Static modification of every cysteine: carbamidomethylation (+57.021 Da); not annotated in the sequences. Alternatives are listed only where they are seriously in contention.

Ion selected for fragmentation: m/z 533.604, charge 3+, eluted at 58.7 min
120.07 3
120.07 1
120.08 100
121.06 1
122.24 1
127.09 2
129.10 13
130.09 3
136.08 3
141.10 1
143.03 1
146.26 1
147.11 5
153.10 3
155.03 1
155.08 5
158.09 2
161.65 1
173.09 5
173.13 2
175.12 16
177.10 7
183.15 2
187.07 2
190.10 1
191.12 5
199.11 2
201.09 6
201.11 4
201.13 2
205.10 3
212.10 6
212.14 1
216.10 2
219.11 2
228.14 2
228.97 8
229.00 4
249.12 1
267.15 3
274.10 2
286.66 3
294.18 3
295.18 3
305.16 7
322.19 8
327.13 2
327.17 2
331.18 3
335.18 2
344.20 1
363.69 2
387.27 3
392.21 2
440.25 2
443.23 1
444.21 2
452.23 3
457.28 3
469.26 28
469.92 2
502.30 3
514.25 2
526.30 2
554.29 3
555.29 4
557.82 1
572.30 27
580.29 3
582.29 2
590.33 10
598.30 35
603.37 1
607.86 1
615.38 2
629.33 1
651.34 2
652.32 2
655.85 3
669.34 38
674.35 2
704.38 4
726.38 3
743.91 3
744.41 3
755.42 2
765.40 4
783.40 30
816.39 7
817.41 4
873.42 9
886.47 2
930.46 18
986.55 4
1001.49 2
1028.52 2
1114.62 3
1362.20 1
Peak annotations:
175.12	y1
322.19	y2
469.26	y3
598.30	y4
669.34	y5
873.42	y7
457.28	b4
572.30	b5
286.66	b5++
335.18	b6++
726.38	b7
363.69	b7++
783.40	b8
158.09	y1-NH3
305.16	y2-NH3
452.23	y3-NH3
580.29	y4-H2O
212.14	b2-H2O
440.25	b4-NH3
554.29	b5-H2O
651.34	b6-H2O
127.09	internal PG-CO
155.08	internal PG
173.09	internal AE-CO
177.10	internal GF-CO
191.12	internal FA-CO
201.09	internal AE
205.10	internal GF
212.10	internal PGG
216.10	internal TN
219.11	internal FA
228.14	internal NL
327.13	internal DPGG
444.21	internal TNLD
120.08	imm(F)
Best candidate: KTNLDPGGFAEFFR (0.99)
PTMs: none | Formula: C74H107N19O21 | Explained intensity: 67% | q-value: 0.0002 | Measured neutral mass: 1597.790 Da

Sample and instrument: Recorded for this sample: organism: Metallosphaera javensis and Candidatus Micrarchaeota ARM-1; material: whole cells; treatment: co-culture with symbiont ARM-1. enzyme=trypsin. Run on Orbitrap Exploris 480, fragmented with HCD.